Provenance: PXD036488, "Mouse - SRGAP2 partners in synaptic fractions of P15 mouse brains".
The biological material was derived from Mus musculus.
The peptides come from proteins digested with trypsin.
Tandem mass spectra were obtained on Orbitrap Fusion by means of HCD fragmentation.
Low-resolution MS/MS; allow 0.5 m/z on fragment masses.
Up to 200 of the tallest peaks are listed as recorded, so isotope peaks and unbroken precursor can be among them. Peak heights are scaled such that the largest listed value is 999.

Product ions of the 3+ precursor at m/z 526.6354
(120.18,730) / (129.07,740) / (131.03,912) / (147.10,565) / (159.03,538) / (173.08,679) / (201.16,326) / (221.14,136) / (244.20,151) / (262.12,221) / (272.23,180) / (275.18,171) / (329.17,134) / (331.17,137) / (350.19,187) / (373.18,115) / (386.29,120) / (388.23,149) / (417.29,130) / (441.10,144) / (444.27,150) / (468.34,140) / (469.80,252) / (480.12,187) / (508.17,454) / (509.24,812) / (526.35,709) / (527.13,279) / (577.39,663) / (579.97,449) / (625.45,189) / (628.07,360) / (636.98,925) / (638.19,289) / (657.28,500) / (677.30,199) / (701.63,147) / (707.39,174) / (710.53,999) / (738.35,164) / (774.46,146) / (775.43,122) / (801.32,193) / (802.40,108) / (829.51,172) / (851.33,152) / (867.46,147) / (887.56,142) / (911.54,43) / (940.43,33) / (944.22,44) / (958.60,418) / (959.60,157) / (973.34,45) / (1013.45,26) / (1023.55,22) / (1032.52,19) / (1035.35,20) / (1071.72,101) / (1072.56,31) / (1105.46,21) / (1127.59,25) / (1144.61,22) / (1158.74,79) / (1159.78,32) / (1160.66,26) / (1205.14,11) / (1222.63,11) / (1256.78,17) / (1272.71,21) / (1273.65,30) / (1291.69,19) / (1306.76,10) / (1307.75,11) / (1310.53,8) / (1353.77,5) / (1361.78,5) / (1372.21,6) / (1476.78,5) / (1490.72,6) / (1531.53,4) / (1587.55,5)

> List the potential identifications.
SAFNSIAIEKEKLK
Assignment confidence: almost certain
Other contenders: none

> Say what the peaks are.
y1 (147.10), y3 (388.23), y6 (774.46), y7 (887.56), y7^2 (444.27), y8 (958.60), y8^2 (480.12), y9 (1071.72), y10 (1158.74), y10^2 (579.97), y11 (1272.71), y11^2 (636.98), y12^2 (710.53), b2 (159.03), y1-H2O (129.07), y8-H2O (940.43), y11-H2O^2 (628.07), y12-H2O^2 (701.63), b13-H2O^2 (707.39), a2 (131.03), imm. F (120.18), y8 iso1 (959.60), y9 iso1 (1072.56), y10 iso1 (1159.78)

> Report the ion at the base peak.
The signal at m/z 710.53 corresponds to y12^2, namely the last 12 residues (FNSIAIEKEKLK), charge 2+.

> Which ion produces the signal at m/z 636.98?
m/z 636.98 represents y11^2, namely the last 11 residues (NSIAIEKEKLK), charge 2+.

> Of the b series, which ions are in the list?
b2.

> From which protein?
Oxysterol-binding protein-related protein 6 (Osbpl6, Q8BXR9), residues 416 to 429.